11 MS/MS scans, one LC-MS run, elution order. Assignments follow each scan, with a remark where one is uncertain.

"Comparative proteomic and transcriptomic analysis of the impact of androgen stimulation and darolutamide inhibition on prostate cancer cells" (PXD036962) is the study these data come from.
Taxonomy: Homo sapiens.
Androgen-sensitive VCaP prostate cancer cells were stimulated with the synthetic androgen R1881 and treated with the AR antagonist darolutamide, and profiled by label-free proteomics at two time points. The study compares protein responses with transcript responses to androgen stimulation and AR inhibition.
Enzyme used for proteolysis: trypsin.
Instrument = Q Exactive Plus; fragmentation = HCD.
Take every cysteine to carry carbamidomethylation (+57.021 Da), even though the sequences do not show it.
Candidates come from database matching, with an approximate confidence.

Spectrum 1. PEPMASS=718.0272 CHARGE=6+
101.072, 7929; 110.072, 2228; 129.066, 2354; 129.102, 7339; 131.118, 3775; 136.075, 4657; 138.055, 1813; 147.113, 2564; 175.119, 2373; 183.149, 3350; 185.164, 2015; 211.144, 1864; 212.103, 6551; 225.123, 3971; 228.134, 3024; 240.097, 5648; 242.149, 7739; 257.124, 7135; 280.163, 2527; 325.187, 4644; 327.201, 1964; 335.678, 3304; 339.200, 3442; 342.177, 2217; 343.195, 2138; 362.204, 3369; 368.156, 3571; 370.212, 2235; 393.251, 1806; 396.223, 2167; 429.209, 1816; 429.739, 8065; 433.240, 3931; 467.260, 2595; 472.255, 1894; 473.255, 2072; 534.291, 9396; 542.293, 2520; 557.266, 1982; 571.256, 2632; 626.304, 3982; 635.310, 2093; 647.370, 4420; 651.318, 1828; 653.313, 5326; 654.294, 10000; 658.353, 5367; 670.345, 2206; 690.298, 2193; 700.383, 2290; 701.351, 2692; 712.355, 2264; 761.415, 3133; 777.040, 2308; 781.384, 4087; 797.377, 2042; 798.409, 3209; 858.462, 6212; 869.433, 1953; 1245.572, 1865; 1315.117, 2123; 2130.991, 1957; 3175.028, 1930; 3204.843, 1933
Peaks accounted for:
mz,ion
147.113,y1 +K
362.204,y3 +SQ
433.240,y4 +A
534.291,y5 +T
647.370,y6 +L
761.415,y7 +N
858.462,y8 +P
429.739,y8^2+
473.255,y9^2+ +S
242.149,b2 +LQ
343.195,b3 +T
542.293,b5 +AQ
670.345,b6 +Q
798.409,b7 +Q
129.102,y1-H2O
225.123,b2-NH3
325.187,b3-H2O
396.223,b4-H2O
653.313,b6-NH3
781.384,b7-NH3
339.200,int QPL
429.209,int QTAQ
467.260,int QQPL
101.072,immonium Q
110.072,immonium H
136.075,immonium Y
Candidate sequences:
  LQTAQQQPLQQLQQQQQYHHHHAQQSAAASPNLTASQK isolated at M+2 (very low)
  LQTAQQQPLQQLQQQQQYHHHHAQQ[Deamidated]SAAASPNLTASQK isolated at M+1 (very low)
  LQTAQQQPLQQLQQQQQYHHHHAQ[Deamidated]QSAAASPNLTASQK isolated at M+1 (very low)
  LQTAQQQPLQQ[Deamidated]LQQQQQYHHHHAQQSAAASPNLTASQK isolated at M+1 (very low)
Deamidation and a 13C precursor both add about 1 Da.

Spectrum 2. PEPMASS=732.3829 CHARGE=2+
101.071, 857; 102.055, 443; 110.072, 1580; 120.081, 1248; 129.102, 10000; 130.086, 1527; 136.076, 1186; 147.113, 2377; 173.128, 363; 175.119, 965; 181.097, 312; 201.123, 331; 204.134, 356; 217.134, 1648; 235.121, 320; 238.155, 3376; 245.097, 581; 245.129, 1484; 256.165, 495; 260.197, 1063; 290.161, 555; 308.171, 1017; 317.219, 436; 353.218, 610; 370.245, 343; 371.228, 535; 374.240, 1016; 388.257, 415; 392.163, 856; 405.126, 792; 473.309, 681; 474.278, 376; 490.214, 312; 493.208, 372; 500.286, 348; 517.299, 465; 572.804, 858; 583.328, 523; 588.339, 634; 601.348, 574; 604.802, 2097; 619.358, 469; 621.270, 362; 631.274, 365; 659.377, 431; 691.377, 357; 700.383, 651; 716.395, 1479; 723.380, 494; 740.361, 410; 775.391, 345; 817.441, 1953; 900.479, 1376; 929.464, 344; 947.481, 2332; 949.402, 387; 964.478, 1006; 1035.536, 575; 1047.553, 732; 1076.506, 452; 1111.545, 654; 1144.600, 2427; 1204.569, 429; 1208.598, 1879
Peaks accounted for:
mz,ion
147.113,y1 +K
260.197,y2 +I
388.257,y3 +Q
517.299,y4 +E
588.339,y5 +A
659.377,y6 +A
716.395,y7 +G
817.441,y8 +T
964.478,y9 +M[Oxidation]
1111.545,y10 +F
1208.598,y11 +P
604.802,y11^2+
256.165,b2 +[Formyl]-VK
353.218,b3 +P
500.286,b4 +F
1076.506,b10
1204.569,b11 +Q
129.102,y1-H2O
130.086,y1-NH3
370.245,y3-H2O
371.228,y3-NH3
900.479,y9-CH4SO
1047.553,y10-CH4SO
1144.600,y11-CH4SO
572.804,y11-CH4SO^2+
238.155,b2-H2O
583.328,b5-CH4SO
929.464,b9-H2O
700.383,precursor-CH4SO^2+
723.380,precursor-H2O^2+
217.134,int PF-CO
245.129,int PF
392.163,int PFM[Oxidation]
493.208,int PFM[Oxidation]T
621.270,int PFM[Oxidation]TGA
101.071,immonium Q
102.055,immonium E
120.081,immonium F
Candidate sequences:
  [Formyl]-VKPFM[Oxidation]TGAAEQIK (fairly high)
Bonds covered: 11 of 12

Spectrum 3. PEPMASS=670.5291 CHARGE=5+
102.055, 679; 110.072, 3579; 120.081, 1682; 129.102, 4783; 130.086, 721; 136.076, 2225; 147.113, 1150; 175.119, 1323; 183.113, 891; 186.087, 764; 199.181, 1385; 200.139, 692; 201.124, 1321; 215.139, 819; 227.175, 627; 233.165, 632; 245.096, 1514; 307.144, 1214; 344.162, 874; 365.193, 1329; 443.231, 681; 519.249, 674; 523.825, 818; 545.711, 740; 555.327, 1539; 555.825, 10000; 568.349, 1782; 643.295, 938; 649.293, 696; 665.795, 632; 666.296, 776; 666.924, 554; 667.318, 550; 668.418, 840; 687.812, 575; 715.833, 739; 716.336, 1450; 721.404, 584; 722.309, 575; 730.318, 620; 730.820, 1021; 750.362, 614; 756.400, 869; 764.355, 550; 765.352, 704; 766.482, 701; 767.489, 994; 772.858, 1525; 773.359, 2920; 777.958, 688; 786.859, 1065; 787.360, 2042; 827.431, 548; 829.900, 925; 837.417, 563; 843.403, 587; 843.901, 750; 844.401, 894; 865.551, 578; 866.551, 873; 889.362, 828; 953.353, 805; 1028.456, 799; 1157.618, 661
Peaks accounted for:
mz,ion
175.119,y1 +R
519.249,y4 +QSE
953.353,y8
545.711,y9^2+ +H
200.139,b2 +KA
643.295,b6
756.400,b7 +L
827.431,b8 +A
889.362,y8-CH4SO
183.113,b2-NH3
666.924,precursor-NH3^5+
102.055,immonium E
110.072,immonium H
Candidate sequences:
  KANAEELANNLKQEGHNLGLLHGDM[Oxidation]DQSER isolated at M+1 (medium)

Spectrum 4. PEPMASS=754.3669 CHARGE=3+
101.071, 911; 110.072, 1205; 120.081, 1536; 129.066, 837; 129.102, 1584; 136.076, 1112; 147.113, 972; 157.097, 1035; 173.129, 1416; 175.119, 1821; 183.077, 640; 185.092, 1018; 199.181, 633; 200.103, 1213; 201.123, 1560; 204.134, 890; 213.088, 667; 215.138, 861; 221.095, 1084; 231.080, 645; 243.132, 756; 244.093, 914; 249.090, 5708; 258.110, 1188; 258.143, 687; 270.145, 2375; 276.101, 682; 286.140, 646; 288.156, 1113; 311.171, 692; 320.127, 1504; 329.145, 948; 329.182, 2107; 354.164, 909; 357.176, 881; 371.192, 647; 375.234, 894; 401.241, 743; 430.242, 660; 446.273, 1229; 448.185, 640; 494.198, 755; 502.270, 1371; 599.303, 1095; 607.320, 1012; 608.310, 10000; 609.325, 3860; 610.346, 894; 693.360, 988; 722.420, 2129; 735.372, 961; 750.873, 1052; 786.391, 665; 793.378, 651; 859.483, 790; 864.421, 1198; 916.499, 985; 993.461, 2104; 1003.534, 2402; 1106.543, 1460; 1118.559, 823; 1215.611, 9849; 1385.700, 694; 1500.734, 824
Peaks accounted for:
mz,ion
175.119,y1 +R
375.234,y3 +SI
446.273,y4 +A
722.420,y6 +LY
859.483,y7 +H
430.242,y7^2+
916.499,y8 +G
1003.534,y9 +S
502.270,y9^2+
1118.559,y10 +D
1215.611,y11 +P
608.310,y11^2+
1385.700,y13 +GI
693.360,y13^2+
1500.734,y14 +N[Deamidated]
750.873,y14^2+
786.391,y15^2+ +A
249.090,b2 +M[Oxidation]T
320.127,b3 +A
448.185,b4 +Q
599.303,y11-H2O^2+
185.092,b2-CH4SO
231.080,b2-H2O
221.095,a2
173.129,int SI-CO
200.103,int AQ
201.123,int SI
213.088,int PD
215.138,int EL-CO
243.132,int EL
244.093,int AN[Deamidated]G
258.110,int QE
286.140,int N[Deamidated]GI
329.145,int AQE
357.176,int LAN[Deamidated]G
371.192,int QEL
494.198,int PDSGH
101.071,immonium Q
110.072,immonium H
136.076,immonium Y
Candidate sequences:
  M[Oxidation]TAQELAN[Deamidated]GIPDSGHLYASIR (high)
Bonds covered: 15 of 20

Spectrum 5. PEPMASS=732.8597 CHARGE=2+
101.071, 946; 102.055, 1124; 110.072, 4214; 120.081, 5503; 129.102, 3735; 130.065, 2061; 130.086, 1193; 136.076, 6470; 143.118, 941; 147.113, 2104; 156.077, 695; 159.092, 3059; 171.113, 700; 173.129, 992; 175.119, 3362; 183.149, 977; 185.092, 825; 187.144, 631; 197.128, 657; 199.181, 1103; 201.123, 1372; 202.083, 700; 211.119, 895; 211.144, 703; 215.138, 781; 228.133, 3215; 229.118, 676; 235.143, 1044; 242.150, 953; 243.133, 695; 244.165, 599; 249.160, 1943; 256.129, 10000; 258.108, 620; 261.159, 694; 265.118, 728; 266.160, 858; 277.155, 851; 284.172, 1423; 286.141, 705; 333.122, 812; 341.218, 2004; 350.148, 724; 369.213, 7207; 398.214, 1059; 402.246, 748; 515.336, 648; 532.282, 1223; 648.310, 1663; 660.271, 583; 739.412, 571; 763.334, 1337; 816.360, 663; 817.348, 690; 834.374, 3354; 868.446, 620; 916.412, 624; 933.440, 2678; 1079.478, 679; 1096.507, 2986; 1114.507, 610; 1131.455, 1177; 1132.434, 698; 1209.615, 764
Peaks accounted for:
mz,ion
147.113,y1 +K
284.172,y2 +H
398.214,y3 +N
648.310,y5 +SY
763.334,y6 +D
834.374,y7 +A
933.440,y8 +V
1096.507,y9 +Y
256.129,b2 +[Formyl]-NL
369.213,b3 +L
532.282,b4 +Y
129.102,y1-H2O
130.086,y1-NH3
266.160,y2-H2O
816.360,y7-H2O
817.348,y7-NH3
916.412,y8-NH3
1079.478,y9-NH3
228.133,a2
341.218,a3
143.118,int VA-CO
171.113,int VA
249.160,int LY-CO
277.155,int LY
286.141,int VAD
110.072,immonium H
136.076,immonium Y
Candidate sequences:
  [Formyl]-NLLYVADSYNHK (fairly high)
Bonds covered: 9 of 11

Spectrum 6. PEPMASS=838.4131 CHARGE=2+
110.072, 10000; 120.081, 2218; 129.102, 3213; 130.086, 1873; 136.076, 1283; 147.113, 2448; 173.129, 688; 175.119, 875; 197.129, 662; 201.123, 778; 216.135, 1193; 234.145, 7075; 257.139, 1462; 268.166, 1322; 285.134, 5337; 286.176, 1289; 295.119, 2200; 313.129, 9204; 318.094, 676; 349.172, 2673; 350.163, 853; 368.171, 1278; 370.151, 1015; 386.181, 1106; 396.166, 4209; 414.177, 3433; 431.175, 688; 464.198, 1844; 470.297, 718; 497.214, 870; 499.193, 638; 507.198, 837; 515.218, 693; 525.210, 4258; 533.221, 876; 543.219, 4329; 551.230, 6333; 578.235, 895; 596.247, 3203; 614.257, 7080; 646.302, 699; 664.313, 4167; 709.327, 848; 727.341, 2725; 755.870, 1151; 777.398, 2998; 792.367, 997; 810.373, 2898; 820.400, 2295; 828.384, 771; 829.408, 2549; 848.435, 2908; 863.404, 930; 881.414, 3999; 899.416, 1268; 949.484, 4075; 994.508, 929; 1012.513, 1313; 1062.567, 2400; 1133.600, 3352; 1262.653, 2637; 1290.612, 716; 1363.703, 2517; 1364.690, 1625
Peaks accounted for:
mz,ion
147.113,y1 +K
234.145,y2 +S
349.172,y3 +D
464.198,y4 +D
551.230,y5 +S
664.313,y6 +L
777.398,y7 +L
848.435,y8 +A
949.484,y9 +T
1062.567,y10 +L
1133.600,y11 +A
1262.653,y12 +E
1363.703,y13 +T
313.129,b2 +[Formyl]-FH
414.177,b3 +T
543.219,b4 +E
614.257,b5 +A
727.341,b6 +L
828.384,b7 +T
1012.513,b9 +AL
129.102,y1-H2O
130.086,y1-NH3
216.135,y2-H2O
533.221,y5-H2O
646.302,y6-H2O
295.119,b2-H2O
396.166,b3-H2O
525.210,b4-H2O
596.247,b5-H2O
709.327,b6-H2O
810.373,b7-H2O
881.414,b8-H2O
994.508,b9-H2O
285.134,a2
386.181,a3
829.408,precursor-H2O^2+
173.129,int LS-CO
201.123,int LS
268.166,int ALT-H2O
286.176,int ALT
318.094,int SDD
431.175,int LSDD
110.072,immonium H
120.081,immonium F
Candidate sequences:
  [Formyl]-FHTEALTALLSDDSK (fairly high)
Bonds covered: 13 of 14

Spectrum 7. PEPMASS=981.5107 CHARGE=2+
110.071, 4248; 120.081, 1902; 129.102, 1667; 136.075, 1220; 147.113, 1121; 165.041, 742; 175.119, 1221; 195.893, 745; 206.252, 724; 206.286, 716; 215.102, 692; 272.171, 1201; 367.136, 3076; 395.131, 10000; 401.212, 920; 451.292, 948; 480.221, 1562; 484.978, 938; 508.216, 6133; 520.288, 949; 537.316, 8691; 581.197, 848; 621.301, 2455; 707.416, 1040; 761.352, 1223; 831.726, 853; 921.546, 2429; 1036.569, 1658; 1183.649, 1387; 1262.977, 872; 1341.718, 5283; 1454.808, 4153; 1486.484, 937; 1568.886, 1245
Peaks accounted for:
mz,ion
175.119,y1 +R
272.171,y2 +P
537.316,y5 +PPA
707.416,y7 +GI
921.546,y9 +LT
1036.569,y10 +D
1183.649,y11 +F
1341.718,y13 +GT
1454.808,y14 +L
395.131,b3 +[Formyl]-DNH
508.216,b4 +L
621.301,b5 +L
520.288,y5-NH3
761.352,b7-H2O
367.136,a3
480.221,a4
110.071,immonium H
120.081,immonium F
Candidate sequences:
  [Formyl]-DNHLLGTFDLTGIPPAPR (fairly high)
Bonds covered: 10 of 17

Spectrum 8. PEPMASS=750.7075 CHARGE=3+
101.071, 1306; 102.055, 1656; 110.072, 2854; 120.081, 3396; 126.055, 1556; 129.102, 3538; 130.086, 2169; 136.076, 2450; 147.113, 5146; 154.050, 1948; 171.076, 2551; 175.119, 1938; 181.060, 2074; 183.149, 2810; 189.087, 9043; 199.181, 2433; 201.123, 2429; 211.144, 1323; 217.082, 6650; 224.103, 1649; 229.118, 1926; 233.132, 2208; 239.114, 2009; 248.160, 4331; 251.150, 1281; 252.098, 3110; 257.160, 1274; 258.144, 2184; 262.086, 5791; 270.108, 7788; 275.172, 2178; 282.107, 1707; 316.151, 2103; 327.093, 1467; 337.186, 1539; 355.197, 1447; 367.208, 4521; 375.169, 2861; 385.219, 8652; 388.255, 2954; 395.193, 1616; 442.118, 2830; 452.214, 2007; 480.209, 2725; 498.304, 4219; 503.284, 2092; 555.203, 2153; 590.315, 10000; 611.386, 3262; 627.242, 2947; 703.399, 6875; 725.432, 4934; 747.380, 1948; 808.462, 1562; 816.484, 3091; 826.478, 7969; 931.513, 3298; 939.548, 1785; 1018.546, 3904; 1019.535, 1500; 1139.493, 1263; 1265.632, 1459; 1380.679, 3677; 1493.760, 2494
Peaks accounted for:
mz,ion
147.113,y1 +K
248.160,y2 +T
385.219,y3 +H
498.304,y4 +I
611.386,y5 +L
725.432,y6 +N
826.478,y7 +T
1380.679,y13
1493.760,y14 +L
747.380,y14^2+
270.108,b3 +DGP
129.102,y1-H2O
130.086,y1-NH3
367.208,y3-H2O
808.462,y7-H2O
252.098,b3-H2O
480.209,b5-NH3
627.242,b6-NH3
1139.493,b11-H2O
183.149,int PL-CO
201.123,int LD-CO
211.144,int PL
229.118,int LD
239.114,int HT
251.150,int IH
262.086,int NM[Oxidation]
327.093,int DGGD[Dehydrated]
375.169,int LNM[Oxidation]
110.072,immonium H
Candidate sequences:
  DGPLNM[Oxidation]ILDDGGD[Dehydrated]LTNLIHTK (low)
  DGPLNM[Oxidation]ILDD[Dehydrated]GGDLTNLIHTK (very low)
  DGPLNM[Oxidation]ILD[Dehydrated]DGGDLTNLIHTK (very low)
These differ only in where the modification sits.

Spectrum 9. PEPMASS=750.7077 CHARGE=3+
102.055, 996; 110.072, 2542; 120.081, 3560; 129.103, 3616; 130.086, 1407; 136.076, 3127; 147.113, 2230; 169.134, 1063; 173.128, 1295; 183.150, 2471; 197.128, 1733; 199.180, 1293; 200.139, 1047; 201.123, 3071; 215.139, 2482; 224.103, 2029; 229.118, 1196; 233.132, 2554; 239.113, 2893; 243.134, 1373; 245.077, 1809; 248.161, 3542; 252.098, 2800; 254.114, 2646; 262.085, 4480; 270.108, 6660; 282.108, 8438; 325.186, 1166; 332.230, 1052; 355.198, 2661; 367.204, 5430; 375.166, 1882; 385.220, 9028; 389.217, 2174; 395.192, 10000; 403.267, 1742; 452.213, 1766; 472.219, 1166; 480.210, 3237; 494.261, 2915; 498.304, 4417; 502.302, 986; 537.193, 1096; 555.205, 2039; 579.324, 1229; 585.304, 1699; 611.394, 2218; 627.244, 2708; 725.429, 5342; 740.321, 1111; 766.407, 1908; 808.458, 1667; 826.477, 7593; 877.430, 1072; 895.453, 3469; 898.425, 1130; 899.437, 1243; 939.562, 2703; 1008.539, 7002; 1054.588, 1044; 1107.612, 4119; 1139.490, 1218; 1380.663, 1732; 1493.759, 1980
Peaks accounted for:
mz,ion
147.113,y1 +K
248.161,y2 +T
385.220,y3 +H
498.304,y4 +I
611.394,y5 +L
725.429,y6 +N
826.477,y7 +T
939.562,y8 +L
1054.588,y9 +D
1380.663,y13
1493.759,y14 +L
270.108,b3 +DGP
1139.490,b11
129.103,y1-H2O
130.086,y1-NH3
367.204,y3-H2O
808.458,y7-H2O
252.098,b3-H2O
480.210,b5-NH3
627.244,b6-NH3
740.321,b7-NH3
197.128,int LT-H2O
201.123,int DL-CO
215.139,int LT
229.118,int DL
239.113,int HT
262.085,int NM[Oxidation]
325.186,int PLN
375.166,int LNM[Oxidation]
472.219,int PLNM[Oxidation]
585.304,int PLNM[Oxidation]I
110.072,immonium H
Candidate sequences:
  DGPLNM[Oxidation]ILD[Dehydrated]DGGDLTNLIHTK (low)
  DGPLNM[Oxidation]ILDD[Dehydrated]GGDLTNLIHTK (low)
These differ only in where the modification sits.

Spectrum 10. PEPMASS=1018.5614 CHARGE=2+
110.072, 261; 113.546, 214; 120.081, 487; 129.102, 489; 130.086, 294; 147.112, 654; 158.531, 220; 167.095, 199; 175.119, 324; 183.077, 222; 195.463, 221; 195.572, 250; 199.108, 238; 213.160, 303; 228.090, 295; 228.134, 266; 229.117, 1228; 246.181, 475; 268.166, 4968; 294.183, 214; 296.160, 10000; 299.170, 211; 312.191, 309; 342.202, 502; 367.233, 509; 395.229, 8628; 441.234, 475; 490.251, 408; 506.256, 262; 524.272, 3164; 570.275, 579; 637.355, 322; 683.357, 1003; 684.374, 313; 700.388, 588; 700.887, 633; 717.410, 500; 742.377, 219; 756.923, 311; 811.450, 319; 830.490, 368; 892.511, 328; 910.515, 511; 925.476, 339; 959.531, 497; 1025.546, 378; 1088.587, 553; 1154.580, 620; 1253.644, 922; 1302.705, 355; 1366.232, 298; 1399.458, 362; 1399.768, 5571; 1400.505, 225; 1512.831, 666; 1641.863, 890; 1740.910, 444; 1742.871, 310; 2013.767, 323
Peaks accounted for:
mz,ion
147.112,y1 +K
246.181,y2 +V
490.251,y4 +DE
717.410,y6 +KV
830.490,y7 +L
959.531,y8 +E
1088.587,y9 +E
1302.705,y11 +TL
1399.768,y12 +P
700.388,y12^2+
1512.831,y13 +L
756.923,y13^2+
183.077,b2 +[Formyl]-PG
296.160,b3 +I
395.229,b4 +V
524.272,b5 +E
637.355,b6 +L
129.102,y1-H2O
130.086,y1-NH3
506.256,b5-H2O
268.166,a3
367.233,a4
199.108,int PT
213.160,int IV
229.117,int VE
294.183,int LPT-H2O
312.191,int LPT
342.202,int IVE
441.234,int ELPT
570.275,int PTLEE
683.357,int PTLEEL
700.887,y12^2+ 13C
Candidate sequences:
  [Formyl]-PGIVELPTLEELKVDEVK (fairly high)
Bonds covered: 13 of 17

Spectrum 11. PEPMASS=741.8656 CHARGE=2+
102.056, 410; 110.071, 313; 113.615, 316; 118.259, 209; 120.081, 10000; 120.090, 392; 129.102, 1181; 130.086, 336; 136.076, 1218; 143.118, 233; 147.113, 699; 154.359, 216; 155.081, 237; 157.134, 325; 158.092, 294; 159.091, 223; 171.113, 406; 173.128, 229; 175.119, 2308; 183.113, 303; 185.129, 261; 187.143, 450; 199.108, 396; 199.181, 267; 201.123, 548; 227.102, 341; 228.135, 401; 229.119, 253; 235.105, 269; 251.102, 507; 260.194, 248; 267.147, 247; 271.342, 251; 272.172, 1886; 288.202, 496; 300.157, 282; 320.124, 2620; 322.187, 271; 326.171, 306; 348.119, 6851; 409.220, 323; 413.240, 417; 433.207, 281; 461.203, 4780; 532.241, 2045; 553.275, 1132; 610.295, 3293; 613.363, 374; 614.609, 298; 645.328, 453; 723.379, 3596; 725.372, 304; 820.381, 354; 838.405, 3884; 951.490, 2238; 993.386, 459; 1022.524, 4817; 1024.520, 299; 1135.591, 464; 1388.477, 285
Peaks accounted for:
mz,ion
175.119,y1 +R
322.187,y2 +F
409.220,y3 +S
553.275,y5 +GS
610.295,y6 +G
723.379,y7 +L
838.405,y8 +D
951.490,y9 +L
1022.524,y10 +A
348.119,b3 +[Formyl]-GDF
461.203,b4 +I
532.241,b5 +A
645.328,b6 +L
158.092,y1-NH3
320.124,a3
433.207,a4
143.118,int LG-CO
157.134,int IA-CO
171.113,int LG
185.129,int IA
201.123,int LD-CO
228.135,int LGG
229.119,int LD
300.157,int ALD
413.240,int IALD
120.081,immonium F
Candidate sequences:
  [Formyl]-GDFIALDLGGSSFR (fairly high)
Bonds covered: 10 of 13